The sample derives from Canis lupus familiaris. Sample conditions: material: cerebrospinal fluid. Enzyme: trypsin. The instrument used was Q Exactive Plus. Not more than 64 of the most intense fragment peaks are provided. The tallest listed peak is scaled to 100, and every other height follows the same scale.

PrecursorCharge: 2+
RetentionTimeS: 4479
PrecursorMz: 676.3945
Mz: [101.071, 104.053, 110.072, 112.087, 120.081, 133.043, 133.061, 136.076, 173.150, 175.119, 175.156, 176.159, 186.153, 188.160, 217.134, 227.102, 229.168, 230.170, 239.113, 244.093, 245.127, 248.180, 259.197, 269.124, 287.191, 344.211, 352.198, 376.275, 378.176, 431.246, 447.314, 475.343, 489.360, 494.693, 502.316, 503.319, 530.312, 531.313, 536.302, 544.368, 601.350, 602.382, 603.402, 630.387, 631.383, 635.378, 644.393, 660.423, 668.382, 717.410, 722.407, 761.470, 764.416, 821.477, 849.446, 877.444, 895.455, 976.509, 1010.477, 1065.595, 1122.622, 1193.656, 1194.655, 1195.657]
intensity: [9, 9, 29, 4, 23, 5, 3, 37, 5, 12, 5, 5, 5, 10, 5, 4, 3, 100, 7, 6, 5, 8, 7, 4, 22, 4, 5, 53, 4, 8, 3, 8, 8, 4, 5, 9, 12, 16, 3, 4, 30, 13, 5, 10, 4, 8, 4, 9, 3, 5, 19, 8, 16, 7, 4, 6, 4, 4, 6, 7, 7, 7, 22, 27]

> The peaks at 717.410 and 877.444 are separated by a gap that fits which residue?
A gap of 160.034 fits cysteine (C) with carbamidomethylation, residue mass 160.031.

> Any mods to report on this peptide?
Yes, it carries a TMT 6/10/11-plex tag on the N-terminus, carbamidomethylation on C6 and a TMT 6/10/11-plex tag on K8.

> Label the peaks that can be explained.
imm(F) 120.081, imm(C(cam)) 133.043, cleaved tag 230.170, a1 259.197, b1 287.191, y1 376.275, y2 475.343, a3 503.319, b3 531.313, a4 602.382, b4 630.387, y3 635.378, b5 717.410, y4 722.407, y5 821.477, a6 849.446, b6 877.444, b7 976.509, y7 1065.595

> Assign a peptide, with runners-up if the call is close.
[+229.1629]-GPFVSC[+57.0215]VK[+229.1629] (firm, 99%)